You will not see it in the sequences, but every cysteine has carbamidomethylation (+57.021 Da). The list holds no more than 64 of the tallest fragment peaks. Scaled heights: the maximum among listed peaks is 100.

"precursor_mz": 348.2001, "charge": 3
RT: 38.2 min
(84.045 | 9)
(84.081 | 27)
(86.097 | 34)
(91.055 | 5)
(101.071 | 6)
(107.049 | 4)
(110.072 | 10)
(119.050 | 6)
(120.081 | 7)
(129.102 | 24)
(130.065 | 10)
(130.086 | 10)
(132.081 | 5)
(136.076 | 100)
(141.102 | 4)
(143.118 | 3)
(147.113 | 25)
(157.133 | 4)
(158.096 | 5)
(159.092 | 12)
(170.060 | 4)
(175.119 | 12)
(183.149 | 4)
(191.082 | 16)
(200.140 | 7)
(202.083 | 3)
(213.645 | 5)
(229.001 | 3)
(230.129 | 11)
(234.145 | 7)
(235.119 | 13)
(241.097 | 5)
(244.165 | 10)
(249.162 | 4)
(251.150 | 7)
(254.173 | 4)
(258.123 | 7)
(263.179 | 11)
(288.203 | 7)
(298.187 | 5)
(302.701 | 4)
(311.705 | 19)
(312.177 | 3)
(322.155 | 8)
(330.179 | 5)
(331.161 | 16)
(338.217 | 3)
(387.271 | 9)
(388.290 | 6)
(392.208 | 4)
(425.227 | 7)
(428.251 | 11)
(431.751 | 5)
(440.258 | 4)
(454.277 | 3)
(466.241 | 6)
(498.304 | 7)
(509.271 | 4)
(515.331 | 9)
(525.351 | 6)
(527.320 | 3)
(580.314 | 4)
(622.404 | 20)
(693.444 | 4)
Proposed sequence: YWAPHIKK
Confidence: firm, 99%
Modified residues: none
Source protein: RNA helicase aquarius (AQR, O60306)
Ion assignments: imm(K-NH3) (84.08), imm(L/I) (86.10), imm(H) (110.07), y1-H2O (129.10), y1-NH3 (130.09), imm(Y) (136.08), y1 (147.11), imm(W) (159.09), internal WA-CO (230.13), internal PH (235.12), internal HI (251.15), internal WA (258.12), y4^2+ (263.18), y5^2+ (311.71), a2 (322.16), y3 (388.29), y7-NH3^2+ (431.75), y4 (525.35), y5 (622.40), y6 (693.44)

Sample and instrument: Source organism: Homo sapiens. The proteins underwent trypsin digestion. Method used for fragmentation: HCD.